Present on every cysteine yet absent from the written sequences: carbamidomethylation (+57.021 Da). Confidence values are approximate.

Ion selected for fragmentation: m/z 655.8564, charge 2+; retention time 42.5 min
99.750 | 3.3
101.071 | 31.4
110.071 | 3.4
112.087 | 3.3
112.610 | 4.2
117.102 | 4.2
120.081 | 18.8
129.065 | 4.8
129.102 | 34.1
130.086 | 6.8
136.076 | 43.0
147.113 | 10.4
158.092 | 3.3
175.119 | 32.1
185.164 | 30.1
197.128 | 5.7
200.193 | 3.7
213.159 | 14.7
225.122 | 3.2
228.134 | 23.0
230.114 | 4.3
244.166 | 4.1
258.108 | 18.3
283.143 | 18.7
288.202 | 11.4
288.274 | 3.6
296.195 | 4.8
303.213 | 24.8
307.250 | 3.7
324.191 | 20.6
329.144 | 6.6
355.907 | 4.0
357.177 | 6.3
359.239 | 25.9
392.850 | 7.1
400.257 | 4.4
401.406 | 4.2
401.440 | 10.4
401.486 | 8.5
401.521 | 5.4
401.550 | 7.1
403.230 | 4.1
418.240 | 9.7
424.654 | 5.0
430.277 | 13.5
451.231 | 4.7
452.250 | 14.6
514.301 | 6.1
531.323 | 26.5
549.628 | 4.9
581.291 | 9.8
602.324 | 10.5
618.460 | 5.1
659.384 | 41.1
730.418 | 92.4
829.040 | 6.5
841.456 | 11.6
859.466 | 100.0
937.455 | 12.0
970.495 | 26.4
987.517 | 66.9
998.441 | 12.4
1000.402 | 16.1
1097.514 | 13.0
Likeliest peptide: [Gln->pyro-Glu]-QLVQEAQLDRK
Probability: 99%
Elemental formula: C56H95N17O19 | Mass error: -0.6 ppm | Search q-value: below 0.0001 | Protein match: Putative leucine-rich repeat-containing protein (G4VF95) | Neutral mass: 1309.698 Da | Order not fixed by the main ion series: Q1-L2
Annotated peaks:
m/z 101.071: imm Q
m/z 112.087: imm R-17
m/z 129.102: y1-18
m/z 130.086: y1-17
m/z 147.113: y1
m/z 185.164: internal-LV-28
m/z 197.128: a2
m/z 213.159: internal-LV
m/z 225.122: b2
m/z 228.134: internal-VQ
m/z 230.114: internal-QE-28
m/z 258.108: internal-QE
m/z 296.195: a3
m/z 303.213: y2
m/z 324.191: b3
m/z 329.144: internal-QEA
m/z 357.177: internal-VQE
m/z 418.240: y3
m/z 452.250: b4
m/z 514.301: y4-17
m/z 531.323: y4
m/z 581.291: b5
m/z 659.384: y5
m/z 730.418: y6
m/z 841.456: y7-18
m/z 859.466: y7
m/z 970.495: y8-17
m/z 987.517: y8

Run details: The sample was sourced from Schistosoma mansoni. Sample details: material: esophageal fragment of adult worm; time: adult, 45 days after mouse infection. Digestion protease: trypsin. Measurements were performed with Q Exactive HF as the instrument.